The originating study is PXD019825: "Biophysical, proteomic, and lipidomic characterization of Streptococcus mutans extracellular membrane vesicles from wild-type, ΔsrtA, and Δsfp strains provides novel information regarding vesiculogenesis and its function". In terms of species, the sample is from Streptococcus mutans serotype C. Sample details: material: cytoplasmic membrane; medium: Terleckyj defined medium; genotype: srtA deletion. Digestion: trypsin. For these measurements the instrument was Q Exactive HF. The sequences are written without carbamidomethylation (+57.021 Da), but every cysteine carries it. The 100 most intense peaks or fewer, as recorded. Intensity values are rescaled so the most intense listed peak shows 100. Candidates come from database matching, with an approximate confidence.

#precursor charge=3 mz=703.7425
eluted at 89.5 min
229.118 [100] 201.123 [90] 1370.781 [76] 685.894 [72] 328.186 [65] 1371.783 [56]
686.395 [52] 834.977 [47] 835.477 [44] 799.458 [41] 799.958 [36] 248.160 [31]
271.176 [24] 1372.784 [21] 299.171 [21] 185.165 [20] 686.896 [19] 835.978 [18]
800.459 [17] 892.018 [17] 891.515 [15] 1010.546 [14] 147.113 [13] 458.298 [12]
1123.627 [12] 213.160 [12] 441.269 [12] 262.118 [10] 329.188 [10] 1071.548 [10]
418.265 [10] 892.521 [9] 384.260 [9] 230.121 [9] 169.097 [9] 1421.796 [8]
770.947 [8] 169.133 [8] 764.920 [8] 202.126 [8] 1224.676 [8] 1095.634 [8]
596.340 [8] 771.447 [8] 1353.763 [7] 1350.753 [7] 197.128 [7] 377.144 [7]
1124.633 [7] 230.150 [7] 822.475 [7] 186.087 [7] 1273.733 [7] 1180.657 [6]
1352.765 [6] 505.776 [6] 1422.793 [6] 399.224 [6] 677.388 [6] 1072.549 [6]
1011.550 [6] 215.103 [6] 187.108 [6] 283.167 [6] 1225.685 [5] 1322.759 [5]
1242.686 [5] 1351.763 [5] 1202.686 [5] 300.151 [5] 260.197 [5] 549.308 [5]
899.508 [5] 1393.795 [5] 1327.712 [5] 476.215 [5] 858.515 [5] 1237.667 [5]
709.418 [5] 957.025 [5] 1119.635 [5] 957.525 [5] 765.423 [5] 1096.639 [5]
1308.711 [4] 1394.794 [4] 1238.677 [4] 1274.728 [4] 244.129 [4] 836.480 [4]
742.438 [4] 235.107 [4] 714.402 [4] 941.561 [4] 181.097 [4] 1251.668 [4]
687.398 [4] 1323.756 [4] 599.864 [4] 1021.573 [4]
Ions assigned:
147.11 y1
248.16 y2
418.27 y4
549.31 y5
858.52 y8
1202.69 y11
1273.73 y12
1370.78 y13
685.89 y13^2
742.44 y14^2
770.95 y15^2
799.46 y16^2
834.98 y17^2
891.52 y18^2
229.12 b2
328.19 b3
441.27 b4
230.15 y2-H2O
1352.77 y13-H2O
1353.76 y13-NH3
201.12 a2
169.10 int PA
169.13 int PV-CO
185.17 int IV-CO
186.09 int AGG
197.13 int PV
213.16 int IV
299.17 int IAGG
202.13 a2 M+1
230.12 b2 M+1
329.19 b3 M+1
686.40 y13^2 M+1
686.90 y13^2 M+2
687.40 y13^2 M+3
771.45 y15^2 M+1
799.96 y16^2 M+1
800.46 y16^2 M+2
835.48 y17^2 M+1
835.98 y17^2 M+2
836.48 y17^2 M+3
892.02 y18^2 M+1
892.52 y18^2 M+2
1274.73 y12 M+1
1371.78 y13 M+1
1372.78 y13 M+2
Putative IDs: {"DIVIAGGIPATSRPVLMGITK": "almost certain, 99%"}
Formula: C94H165N25O27S | Calculated mass: 2108.2027 Da | Intensity explained: 75% | Backbone bonds with an ion: 14 of 20 | Protein: DNA-directed RNA polymerase subunit beta' (rpoC, Q8DS47) | Location: 1108-1128 | Protein's organism: Streptococcus mutans | Measured neutral mass: 2108.206 Da | Order taken from the database: D1-I2, T11-R13, P14-L16, G18-I19